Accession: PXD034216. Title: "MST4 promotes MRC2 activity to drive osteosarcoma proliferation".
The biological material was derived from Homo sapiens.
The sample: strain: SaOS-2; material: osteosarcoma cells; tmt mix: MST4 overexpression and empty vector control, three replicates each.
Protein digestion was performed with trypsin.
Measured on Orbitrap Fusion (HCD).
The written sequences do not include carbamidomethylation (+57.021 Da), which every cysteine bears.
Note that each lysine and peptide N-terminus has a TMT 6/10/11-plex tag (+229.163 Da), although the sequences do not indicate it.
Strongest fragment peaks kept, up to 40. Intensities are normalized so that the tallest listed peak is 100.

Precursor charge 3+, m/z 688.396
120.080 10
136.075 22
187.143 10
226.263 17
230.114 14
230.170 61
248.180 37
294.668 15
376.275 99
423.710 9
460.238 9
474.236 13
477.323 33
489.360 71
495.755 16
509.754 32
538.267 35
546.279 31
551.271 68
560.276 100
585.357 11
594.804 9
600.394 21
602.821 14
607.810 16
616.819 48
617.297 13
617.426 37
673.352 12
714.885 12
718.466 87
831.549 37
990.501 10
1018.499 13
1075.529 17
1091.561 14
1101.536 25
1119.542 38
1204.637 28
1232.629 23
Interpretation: SRDEETATIITQLK
Match confidence: near certain
Close rivals: nothing close
Elemental formula: C83[13C]8H157N21[15N]2O30
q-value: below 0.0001
Species: Homo sapiens
Residues the ladder does not order: S1-D3, T11-Q12
Peak identities: y1+ at 376.275; y2+ at 489.360; y4+ at 718.466; y5+ at 831.549; b3++ at 294.668; b5++ at 423.710; b6++ at 474.236; b7+ at 1018.499; b7++ at 509.754; b8+ at 1119.542; b8++ at 560.276; b9+ at 1232.629; b9++ at 616.819; y3-NH3+ at 600.394; b8-H2O+ at 1101.536; b8-H2O++ at 551.271; b9-H2O++ at 607.810; b11-H2O++ at 714.885; a7+ at 990.501; a9+ at 1204.637; internal TQ at 230.114; tag ion at 230.170